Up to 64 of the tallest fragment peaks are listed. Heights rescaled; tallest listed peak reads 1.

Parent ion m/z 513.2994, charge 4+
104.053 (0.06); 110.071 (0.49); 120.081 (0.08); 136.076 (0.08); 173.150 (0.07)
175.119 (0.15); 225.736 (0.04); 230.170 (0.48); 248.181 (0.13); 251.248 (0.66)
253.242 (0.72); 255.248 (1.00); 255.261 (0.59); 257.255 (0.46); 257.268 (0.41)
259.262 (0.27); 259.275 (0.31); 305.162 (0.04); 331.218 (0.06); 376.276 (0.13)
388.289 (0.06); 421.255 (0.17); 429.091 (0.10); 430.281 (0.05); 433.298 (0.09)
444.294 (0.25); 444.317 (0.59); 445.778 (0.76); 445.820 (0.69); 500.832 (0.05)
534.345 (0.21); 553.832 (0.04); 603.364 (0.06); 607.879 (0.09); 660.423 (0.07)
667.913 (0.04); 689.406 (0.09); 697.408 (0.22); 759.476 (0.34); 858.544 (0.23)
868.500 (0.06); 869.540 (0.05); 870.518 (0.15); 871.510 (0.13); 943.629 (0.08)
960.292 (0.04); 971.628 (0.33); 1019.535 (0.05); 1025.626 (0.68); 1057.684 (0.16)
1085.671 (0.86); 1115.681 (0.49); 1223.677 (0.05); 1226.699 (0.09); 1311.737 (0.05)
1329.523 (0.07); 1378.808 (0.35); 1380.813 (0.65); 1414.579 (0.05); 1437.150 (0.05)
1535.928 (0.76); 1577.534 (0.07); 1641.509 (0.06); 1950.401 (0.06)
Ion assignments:
ion	m/z
y1 +K[+229.1629]	376.276
y2 +G	433.298
y3 +T	534.345
y4 +Y	697.408
b3 +[+229.1629]-K[+229.1629]GD	759.476
b4 +V	858.544
b5 +L	971.628
b6 +N	1085.671
a5	943.629
imm M	104.053
imm H	110.071
imm Y	136.076
tag ion	230.170
Peptide: [+229.1629]-K[+229.1629]GDVLNMHYTGK[+229.1629]
Confidence in the match: 0.99
PTMs: a TMT 6/10/11-plex tag on the N-terminus, a TMT 6/10/11-plex tag on K1 and a TMT 6/10/11-plex tag on K12; Calculated monoisotopic mass: 2049.1650 Da; Mass error: +1.7 ppm; Intensity explained: 23%; Bond coverage: 8 of 11; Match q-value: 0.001; Source protein: peptidylprolyl isomerase (A0A3Q2CXS1); Residues: 45-56; Species: Cyprinodon variegatus; Neutral mass: 2049.168 Da; Stretches of unproven order: K1-D3, M7-H8

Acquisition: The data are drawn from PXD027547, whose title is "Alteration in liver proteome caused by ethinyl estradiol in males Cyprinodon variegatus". The sample originates from Cyprinodon variegatus. The study asks how the synthetic estrogen ethinyl estradiol changes the liver proteome of adult male sheepshead minnow. Fish were exposed to 100 ng/L ethinyl estradiol or a DMSO solvent control for 7 days. Five pools per treatment, each of three fish, were labelled in one TMT10-plex set and split into 8 fractions. Conditions of this sample: run type: fraction series; material: liver; sex: male; TMT mix: 5 ethinyl estradiol 100 ng/L pools and 5 solvent control (DMSO) pools; time: 7 days exposure. Digestion was done with trypsin. The experiment used LTQ Orbitrap Elite as its mass spectrometer.